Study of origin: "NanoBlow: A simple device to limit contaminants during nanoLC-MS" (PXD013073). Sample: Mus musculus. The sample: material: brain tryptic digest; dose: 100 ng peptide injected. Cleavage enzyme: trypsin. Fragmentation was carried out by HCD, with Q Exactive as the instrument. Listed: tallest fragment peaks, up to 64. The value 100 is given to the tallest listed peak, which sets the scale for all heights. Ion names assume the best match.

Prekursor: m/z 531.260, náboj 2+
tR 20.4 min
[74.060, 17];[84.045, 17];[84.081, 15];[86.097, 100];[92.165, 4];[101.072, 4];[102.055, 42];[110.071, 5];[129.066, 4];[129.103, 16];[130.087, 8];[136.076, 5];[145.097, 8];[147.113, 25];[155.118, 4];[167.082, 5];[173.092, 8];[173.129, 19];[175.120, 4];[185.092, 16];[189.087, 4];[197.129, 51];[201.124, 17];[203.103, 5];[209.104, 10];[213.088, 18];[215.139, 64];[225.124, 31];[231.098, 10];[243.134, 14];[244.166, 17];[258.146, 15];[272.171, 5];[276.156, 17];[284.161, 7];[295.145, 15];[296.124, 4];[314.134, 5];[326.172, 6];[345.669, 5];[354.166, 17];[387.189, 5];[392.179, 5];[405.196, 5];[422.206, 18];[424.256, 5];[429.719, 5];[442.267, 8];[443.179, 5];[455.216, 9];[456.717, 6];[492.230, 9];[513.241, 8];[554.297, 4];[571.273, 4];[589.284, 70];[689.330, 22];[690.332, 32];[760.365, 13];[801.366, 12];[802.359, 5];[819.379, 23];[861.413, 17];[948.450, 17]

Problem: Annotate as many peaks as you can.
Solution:
y1: 147.113
y2: 276.156
y3: 405.196
y4: 492.230
y5: 589.284
y5++: 295.145
y6: 690.332
y6++: 345.669
y7: 819.379
b2: 243.134
y1-H2O: 129.103
y1-NH3: 130.087
y2-H2O: 258.146
y3-H2O: 387.189
y5-H2O: 571.273
y7-H2O: 801.366
b2-H2O: 225.124
b3-H2O: 354.166
b4-H2O: 455.216
a1: 102.055
a2: 215.139
int. PS-H2O: 167.082
int. PS: 185.092
int. ET-CO: 203.103
int. ET-H2O: 213.088
int. ET: 231.098
int. PSE-H2O: 296.124
int. PSE: 314.134
int. PSEE: 443.179
Imm-T: 74.060
Imm-E-H2O: 84.045
Imm-K-NH3: 84.081
Imm-L/I: 86.097

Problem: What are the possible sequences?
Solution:
#1 ELETPSEEK: very strong
Likely also present: LSTASC[+57.0215]PTPK [z=2] - b2 201.124, y2 244.166, y4 442.267, y6 689.330, y7 760.365, y8 861.413, y9 948.450